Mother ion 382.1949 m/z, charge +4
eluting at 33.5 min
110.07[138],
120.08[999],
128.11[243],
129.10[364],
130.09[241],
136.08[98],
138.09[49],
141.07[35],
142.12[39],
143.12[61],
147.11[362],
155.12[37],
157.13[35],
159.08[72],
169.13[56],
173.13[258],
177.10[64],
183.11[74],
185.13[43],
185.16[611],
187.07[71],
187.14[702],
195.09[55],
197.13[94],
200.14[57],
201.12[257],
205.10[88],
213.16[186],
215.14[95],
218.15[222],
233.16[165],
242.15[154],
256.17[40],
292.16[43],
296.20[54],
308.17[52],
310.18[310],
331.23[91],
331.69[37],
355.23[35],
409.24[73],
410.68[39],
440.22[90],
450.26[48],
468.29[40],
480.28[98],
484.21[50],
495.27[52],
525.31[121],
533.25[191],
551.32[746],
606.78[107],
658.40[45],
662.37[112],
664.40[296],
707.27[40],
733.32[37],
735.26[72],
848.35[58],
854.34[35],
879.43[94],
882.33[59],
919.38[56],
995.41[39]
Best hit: VTLFGEGC(cam)HGHLAK
Conf.: very strong, 99%
Formula: C67H104N20O19S
Theoretical neutral mass: 1524.7507 Da
Explained intensity: 43%
Cleavages seen: 10 of 13
Taxon: Dicentrarchus labrax
Precursor neutral mass: 1524.750 Da
Order taken from the database: V1-T2, G5-E6, G7-C8
Annotation: 110.07 H immonium, 120.08 F immonium, 129.10 y1-H2O, 130.09 y1-NH3, 147.11 y1, 173.13 a2, 183.11 b2-H2O, 200.14 y2-H2O, 201.12 b2, 218.15 y2, 296.20 b3-H2O, 308.17 internal-GHL, 331.23 y3, 331.69 y6^2, 440.22 y8^2, 468.29 y4, 525.31 y5, 533.25 y10^2, 606.78 y11^2, 662.37 y6, 879.43 y8
Probably mixed in: VLAAVYK (2+, m/z 382.24): 213.16 b2, 310.18 y2, 355.23 b4, 409.24 y3, 480.28 y4, 551.32 y5, 664.40 y6

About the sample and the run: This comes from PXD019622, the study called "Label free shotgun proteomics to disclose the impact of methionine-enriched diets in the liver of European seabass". The sample comes from Dicentrarchus labrax. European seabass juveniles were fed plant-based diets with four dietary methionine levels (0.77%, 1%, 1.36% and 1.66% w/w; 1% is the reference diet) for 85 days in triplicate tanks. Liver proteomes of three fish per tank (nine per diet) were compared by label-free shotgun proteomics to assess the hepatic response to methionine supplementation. Protein cleavage by trypsin. The mass spectrometer was Q Exactive.